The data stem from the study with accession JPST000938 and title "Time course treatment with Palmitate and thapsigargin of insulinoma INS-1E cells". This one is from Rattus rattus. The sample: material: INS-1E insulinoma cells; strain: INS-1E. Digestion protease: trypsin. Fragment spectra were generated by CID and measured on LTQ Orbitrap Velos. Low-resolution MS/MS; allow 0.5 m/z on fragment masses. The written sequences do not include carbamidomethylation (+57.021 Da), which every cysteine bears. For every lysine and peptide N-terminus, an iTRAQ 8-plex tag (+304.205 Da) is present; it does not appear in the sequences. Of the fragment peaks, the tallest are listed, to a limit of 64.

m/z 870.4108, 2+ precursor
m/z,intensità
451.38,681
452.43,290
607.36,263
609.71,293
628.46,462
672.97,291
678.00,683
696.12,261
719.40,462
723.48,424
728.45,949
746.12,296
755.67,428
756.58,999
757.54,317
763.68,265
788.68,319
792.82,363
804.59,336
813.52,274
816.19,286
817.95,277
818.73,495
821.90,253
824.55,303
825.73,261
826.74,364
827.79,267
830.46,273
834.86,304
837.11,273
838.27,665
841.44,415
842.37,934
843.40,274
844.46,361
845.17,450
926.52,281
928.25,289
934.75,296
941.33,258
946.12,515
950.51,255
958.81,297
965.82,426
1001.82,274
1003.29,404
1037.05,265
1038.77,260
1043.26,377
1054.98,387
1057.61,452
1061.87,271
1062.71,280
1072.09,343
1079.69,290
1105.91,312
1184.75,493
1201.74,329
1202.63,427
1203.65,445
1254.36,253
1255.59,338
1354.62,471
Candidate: unidentified